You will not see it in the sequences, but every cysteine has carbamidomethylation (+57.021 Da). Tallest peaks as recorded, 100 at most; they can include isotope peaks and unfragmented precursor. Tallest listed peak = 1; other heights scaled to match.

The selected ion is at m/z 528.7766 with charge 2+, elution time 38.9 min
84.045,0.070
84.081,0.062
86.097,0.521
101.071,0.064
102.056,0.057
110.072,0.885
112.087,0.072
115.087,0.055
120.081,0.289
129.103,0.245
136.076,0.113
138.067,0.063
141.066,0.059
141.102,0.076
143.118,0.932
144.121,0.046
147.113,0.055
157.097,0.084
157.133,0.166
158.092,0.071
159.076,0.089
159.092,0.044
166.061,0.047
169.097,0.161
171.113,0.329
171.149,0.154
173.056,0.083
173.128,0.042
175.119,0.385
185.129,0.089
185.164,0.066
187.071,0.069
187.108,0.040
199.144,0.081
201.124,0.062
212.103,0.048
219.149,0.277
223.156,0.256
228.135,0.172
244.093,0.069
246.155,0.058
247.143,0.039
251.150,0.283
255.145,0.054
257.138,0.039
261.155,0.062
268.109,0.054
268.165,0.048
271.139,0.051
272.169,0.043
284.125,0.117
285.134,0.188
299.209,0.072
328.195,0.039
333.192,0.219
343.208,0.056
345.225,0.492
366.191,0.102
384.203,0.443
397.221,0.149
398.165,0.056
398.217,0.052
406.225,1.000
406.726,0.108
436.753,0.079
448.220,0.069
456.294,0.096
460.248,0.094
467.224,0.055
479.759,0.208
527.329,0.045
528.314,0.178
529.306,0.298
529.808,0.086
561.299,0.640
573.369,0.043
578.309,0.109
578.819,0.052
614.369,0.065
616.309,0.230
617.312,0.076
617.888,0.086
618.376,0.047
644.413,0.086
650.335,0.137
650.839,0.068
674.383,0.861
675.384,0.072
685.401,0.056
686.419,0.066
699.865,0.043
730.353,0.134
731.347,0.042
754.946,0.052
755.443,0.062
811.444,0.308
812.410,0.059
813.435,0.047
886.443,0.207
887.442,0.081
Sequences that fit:
* AVGVNPADWK [0.99]
PTMs: none | Chemical formula: C48H73N13O14 | Precursor mass error: -1.3 ppm | Bonds covered: 7 of 9 | Organism: Frankia alni
Matched peaks:
y1: 147.11
y2: 333.19
y3: 448.22
y5: 616.31
y6: 730.35
y8: 886.44
b2: 171.11
b3: 228.14
y1-H2O: 129.10
a2: 143.12
immonium K-NH3: 84.08
immonium W: 159.09
a2 iso1: 144.12
y5 iso1: 617.31
y8 iso1: 887.44
Likely interfering peptide: VFHLTDLGR, 2+, precursor 529.29. Ions: y1 175.12, b2 247.14, y3 345.23, b3 384.20, y5 561.30, y6 674.38, y7 811.44

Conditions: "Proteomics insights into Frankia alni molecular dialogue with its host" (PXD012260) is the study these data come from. Species of origin: Frankia alni ACN14a. The sample: strain: ACN14a. Peptides were produced with trypsin as the protease. The spectra were recorded on Q Exactive.